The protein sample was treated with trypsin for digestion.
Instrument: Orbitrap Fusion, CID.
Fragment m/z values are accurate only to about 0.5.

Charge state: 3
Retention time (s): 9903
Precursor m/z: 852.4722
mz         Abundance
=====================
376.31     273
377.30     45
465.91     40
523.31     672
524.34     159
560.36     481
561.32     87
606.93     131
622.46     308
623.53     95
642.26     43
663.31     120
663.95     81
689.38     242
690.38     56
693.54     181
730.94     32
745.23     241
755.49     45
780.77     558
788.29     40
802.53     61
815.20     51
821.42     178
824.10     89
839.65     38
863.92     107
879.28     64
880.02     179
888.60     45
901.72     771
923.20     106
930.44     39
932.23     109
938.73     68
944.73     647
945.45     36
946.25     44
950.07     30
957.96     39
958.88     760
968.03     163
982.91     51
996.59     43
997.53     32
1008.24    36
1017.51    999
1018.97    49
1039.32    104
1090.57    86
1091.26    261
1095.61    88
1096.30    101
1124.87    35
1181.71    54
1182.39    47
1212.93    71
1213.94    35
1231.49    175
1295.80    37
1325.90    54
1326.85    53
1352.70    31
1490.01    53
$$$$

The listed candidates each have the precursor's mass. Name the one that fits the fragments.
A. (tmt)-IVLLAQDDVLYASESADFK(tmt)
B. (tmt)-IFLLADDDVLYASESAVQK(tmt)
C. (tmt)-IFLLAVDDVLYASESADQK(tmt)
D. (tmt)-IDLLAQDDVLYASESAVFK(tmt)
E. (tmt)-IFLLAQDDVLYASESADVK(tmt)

Which one? D, (tmt)-IDLLAQDDVLYASESAVFK(tmt).

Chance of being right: 99%
Ion assignments: 376.31 y1 | 377.30 y1 isotope | 523.31 y2 | 524.34 y2 isotope | 606.93 b9 2+ or y9-H2O 2+ | 622.46 y3 | 623.53 y3 isotope | 663.31 b10 2+ or y10-H2O 2+ | 693.54 y4 | 745.23 b11 2+ | 755.49 b5 | 780.77 b12 2+ or y5 | 815.20 b13-H2O 2+ | 824.10 b13 2+ | 888.60 b14 2+ | 923.20 b15-H2O 2+ | 932.23 b15 2+ | 958.88 b16-H2O 2+ | 996.59 y7 | 997.53 y7 isotope | 1008.24 b17-H2O 2+ | 1017.51 b17 2+ | 1090.57 b18 2+ | 1095.61 b8-H2O | 1325.90 b10 | 1326.85 b10 isotope